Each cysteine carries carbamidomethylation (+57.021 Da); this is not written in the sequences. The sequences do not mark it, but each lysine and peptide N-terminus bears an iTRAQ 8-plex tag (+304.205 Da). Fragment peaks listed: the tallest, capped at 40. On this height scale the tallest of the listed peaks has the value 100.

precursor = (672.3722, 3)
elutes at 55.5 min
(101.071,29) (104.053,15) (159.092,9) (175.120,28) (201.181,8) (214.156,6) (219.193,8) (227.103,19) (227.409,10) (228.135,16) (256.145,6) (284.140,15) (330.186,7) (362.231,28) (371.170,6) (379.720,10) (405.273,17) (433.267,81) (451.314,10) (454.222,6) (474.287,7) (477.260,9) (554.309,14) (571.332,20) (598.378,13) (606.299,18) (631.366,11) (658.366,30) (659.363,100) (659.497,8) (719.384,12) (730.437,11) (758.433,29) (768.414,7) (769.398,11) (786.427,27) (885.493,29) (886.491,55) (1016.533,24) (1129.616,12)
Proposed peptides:
1. GAPEVQLMVQSPWLR | secure
PTMs: only the fixed ones
Cleavages seen: 12 of 14
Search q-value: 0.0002
Protein's organism: Capra hircus
Matched peaks: 175.120: y1+ | 474.287: y3+ | 571.332: y4+ | 658.366: y5+ | 786.427: y6+ | 885.493: y7+ | 1016.533: y8+ | 1129.616: y9+ | 362.231: b1+ | 433.267: b2+ | 659.363: b4+ | 758.433: b5+ | 886.491: b6+ | 554.309: y4-NH3+ | 768.414: y6-H2O+ | 769.398: y6-NH3+ | 405.273: a2+ | 631.366: a4+ | 730.437: a5+ | 227.103: internal PE | 228.135: internal VQ | 256.145: internal PW-CO | 284.140: internal PW | 371.170: internal SPW | 101.071: immonium Q | 104.053: immonium M | 159.092: immonium W

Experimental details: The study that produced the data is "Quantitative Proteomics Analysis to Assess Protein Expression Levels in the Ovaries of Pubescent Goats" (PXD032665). Species sampled: Capra hircus. Experimental condition: strain: Anhui white goat; material: ovary; itraq mix: prepubertal and pubertal ovaries. Digest: trypsin. MS used: Q Exactive HF.